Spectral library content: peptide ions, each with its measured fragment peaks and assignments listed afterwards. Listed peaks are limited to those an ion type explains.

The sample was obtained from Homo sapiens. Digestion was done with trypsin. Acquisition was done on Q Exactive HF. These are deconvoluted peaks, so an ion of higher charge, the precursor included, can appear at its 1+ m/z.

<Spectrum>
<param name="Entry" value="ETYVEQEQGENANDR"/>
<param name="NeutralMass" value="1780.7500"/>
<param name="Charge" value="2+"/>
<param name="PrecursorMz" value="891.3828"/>
<m_z>175.119 213.087 229.119 231.098 235.144 263.139 290.147 376.150 394.159 404.192 475.221 493.233 589.266 718.305 775.330 886.355 903.393 1032.428 1143.456 1160.494 1271.530 1272.500 1289.535 1388.600</m_z>
<rel_int>57 46 18 28 26 14 13 83 41 17 37 15 27 17 96 30 54 100 38 69 23 23 89 28</rel_int>
<annotation>"y1" "b2-H2O" "internal-VE" "b2" "internal-YV-CO" "internal-YV" "y2" "b3-H2O" "b3" "y3" "y4" "b4" "y5" "y6" "y7" "y8-NH3" "y8" "y9" "y10-NH3" "y10" "y11-H2O" "y11-NH3" "y11" "y12"</annotation>
</Spectrum>
Confidence: 99%

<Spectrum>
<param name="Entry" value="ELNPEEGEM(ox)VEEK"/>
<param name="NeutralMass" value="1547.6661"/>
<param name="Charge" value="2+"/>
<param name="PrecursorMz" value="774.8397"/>
<m_z>147.113 215.139 225.123 243.132 258.142 276.156 339.166 356.145 357.175 387.185 405.197 504.267 651.294 837.358 902.404 966.398 1031.446 1095.446 1128.500 1192.501</m_z>
<rel_int>33 100 43 45 16 16 34 19 12 19 13 10 15 36 17 31 11 12 98 68</rel_int>
<annotation>"y1" "a2" "b2-H2O" "b2" "y2-H2O" "y2" "b3-H2O" "internal-PEE" "b3" "y3-H2O" "y3" "y4" "y5" "y7" "y8-CH4SO" "y8" "y9-CH4SO" "y9" "y10-CH4SO" "y10"</annotation>
</Spectrum>
Confidence: 99%

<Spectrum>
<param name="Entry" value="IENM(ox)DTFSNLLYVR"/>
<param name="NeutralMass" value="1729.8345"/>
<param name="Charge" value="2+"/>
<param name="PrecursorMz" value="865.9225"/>
<m_z>158.093 175.119 215.139 226.080 228.134 243.133 244.093 262.085 274.186 357.176 377.113 437.250 550.335 663.414 1011.559 1112.602 1209.609 1227.638 1310.674 1424.710</m_z>
<rel_int>7 55 33 5 8 24 6 21 26 25 18 71 39 11 100 84 7 86 17 22</rel_int>
<annotation>"y1-NH3" "y1" "a2" "internal-EN-H2O" "internal-NL" "b2" "internal-EN" "internal-NM(ox)" "y2" "b3" "internal-NM(ox)D" "y3" "y4" "y5" "y8" "y9" "y10-H2O" "y10" "y11-CH4SO" "y12-CH4SO"</annotation>
</Spectrum>
Confidence: 99%